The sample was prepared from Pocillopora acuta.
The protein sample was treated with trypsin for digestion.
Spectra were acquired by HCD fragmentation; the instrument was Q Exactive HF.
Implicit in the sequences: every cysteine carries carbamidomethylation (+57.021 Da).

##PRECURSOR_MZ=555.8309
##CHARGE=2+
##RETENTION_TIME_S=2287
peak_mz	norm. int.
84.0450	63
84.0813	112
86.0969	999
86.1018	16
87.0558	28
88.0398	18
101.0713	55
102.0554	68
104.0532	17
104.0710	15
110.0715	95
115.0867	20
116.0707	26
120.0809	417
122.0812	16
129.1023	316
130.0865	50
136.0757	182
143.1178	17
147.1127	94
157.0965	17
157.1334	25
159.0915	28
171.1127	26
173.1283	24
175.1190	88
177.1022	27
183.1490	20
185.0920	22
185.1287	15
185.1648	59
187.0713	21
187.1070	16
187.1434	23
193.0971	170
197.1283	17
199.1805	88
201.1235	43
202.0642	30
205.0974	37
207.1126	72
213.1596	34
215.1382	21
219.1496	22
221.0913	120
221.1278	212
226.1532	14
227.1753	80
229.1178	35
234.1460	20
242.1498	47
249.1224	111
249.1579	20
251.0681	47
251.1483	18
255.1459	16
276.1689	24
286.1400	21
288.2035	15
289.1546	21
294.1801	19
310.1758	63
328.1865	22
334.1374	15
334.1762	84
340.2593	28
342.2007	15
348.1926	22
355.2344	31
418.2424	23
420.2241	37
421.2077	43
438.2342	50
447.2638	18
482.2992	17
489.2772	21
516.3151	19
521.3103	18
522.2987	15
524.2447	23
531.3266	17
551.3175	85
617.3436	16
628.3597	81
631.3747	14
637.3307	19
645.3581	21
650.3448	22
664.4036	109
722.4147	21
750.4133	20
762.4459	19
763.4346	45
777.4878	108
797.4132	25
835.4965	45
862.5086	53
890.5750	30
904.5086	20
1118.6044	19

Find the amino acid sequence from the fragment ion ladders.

The precursor sits at m/z 555.8309 with charge 2+, so the neutral mass is 1109.647 Da.

With water plus a proton (19.018) as the starting point, the y ladder from the C-terminus reads:
y1 147.1127: +128.0949 = K
y2 310.1758: +163.0631 = Y
y3 438.2342: +128.0584 = Q
y4 551.3175: +113.0833 = L/I
y5 664.4036: +113.0861 = L/I
y6 777.4878: +113.0842 = L/I
y7 890.5750: +113.0872 = L/I
MH+ minus the last y ion: 220.08 = perhaps G + Y (order unknown)

b series, N-terminal residue first, counted from a proton (1.007):
b2 221.0913: +220.0840 = perhaps G + Y (order unknown)
b3 334.1762: +113.0849 = L/I
b4 447.2638: +113.0876 = L/I

These singly charged ions give only part of the sequence: {220.0840}LLLLQYK. Each L may be isoleucine.

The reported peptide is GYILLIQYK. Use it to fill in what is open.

GY weighs 220.085, for the gap of 220.0840.
Peptide mass: 1109.648 Da (calculated).

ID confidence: confident
Ions assigned: 84.0450 immonium Q-NH3; 84.0813 immonium K-NH3; 86.0969 immonium L/I; 101.0713 immonium Q; 129.1023 y1-H2O; 130.0865 y1-NH3; 136.0757 immonium Y; 147.1127 y1; 193.0971 a2; 221.0913 b2; 310.1758 y2; 334.1762 b3; 340.2593 internal ILL; 355.2344 internal LIQ; 420.2241 y3-H2O; 421.2077 y3-NH3; 438.2342 y3; 447.2638 b4; 551.3175 y4; 664.4036 y5; 777.4878 y6; 890.5750 y7